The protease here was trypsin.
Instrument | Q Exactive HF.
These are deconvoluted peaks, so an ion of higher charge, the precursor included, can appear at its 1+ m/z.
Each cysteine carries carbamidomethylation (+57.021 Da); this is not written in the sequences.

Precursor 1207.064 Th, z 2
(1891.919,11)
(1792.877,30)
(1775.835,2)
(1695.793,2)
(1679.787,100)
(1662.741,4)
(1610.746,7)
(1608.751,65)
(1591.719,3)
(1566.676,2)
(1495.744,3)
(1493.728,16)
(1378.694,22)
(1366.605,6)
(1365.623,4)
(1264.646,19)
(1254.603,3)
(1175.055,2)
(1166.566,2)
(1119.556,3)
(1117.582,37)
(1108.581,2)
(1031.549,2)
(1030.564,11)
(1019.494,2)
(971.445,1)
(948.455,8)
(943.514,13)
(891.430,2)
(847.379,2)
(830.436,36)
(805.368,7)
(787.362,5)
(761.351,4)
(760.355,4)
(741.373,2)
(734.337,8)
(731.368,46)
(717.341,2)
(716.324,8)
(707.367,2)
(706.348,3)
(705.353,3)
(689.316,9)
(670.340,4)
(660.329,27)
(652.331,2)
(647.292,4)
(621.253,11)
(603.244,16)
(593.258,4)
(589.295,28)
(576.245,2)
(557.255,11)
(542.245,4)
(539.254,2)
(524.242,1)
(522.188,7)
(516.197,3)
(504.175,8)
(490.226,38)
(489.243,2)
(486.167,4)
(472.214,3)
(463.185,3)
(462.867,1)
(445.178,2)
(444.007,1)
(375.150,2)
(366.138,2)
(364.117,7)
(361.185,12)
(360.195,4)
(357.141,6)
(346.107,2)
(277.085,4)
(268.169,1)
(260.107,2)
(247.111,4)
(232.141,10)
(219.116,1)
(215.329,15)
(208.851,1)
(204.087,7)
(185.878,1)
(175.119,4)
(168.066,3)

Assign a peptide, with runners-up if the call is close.
#1 SASEM[+15.9949]VLADDNFSSIVAAVEEGR: 0.99

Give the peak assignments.
175.119  y1
219.116  int M[+15.9949]V-CO
232.141  y2
247.111  int M[+15.9949]V
277.085  int EM[+15.9949]
346.107  int SEM[+15.9949]-H2O
357.141  b4-H2O
360.195  int M[+15.9949]VL
361.185  y3
364.117  int SEM[+15.9949]
375.150  b4
463.185  int SEM[+15.9949]V
472.214  y4-H2O
490.226  y4
504.175  b5-H2O
522.188  b5
557.255  b6-CH4SO
589.295  y5
593.258  a6
603.244  b6-H2O
621.253  b6
660.329  y6
670.340  b7-CH4SO
706.348  a7
716.324  b7-H2O
731.368  y7
734.337  b7
741.373  b8-CH4SO
787.362  b8-H2O
805.368  b8
830.436  y8
943.514  y9
1030.564  y10
1117.582  y11
1264.646  y12
1378.694  y13
1493.728  y14
1566.676  b15-NH3
1591.719  y15-NH3
1608.751  y15
1662.741  y16-NH3
1679.787  y16
1775.835  y17-NH3
1792.877  y17
1891.919  y18

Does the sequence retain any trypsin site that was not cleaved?
Missed cleavages: none.

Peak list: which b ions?
b4, b5, b6, b7 and b8.

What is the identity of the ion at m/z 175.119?
m/z 175.119 is y1: the last residue (R), charge 1+.

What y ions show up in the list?
y1, y2, y3, y4, y5, y6, y7, y8, y9, y10, y11, y12, y13, y14, y15, y16, y17 and y18.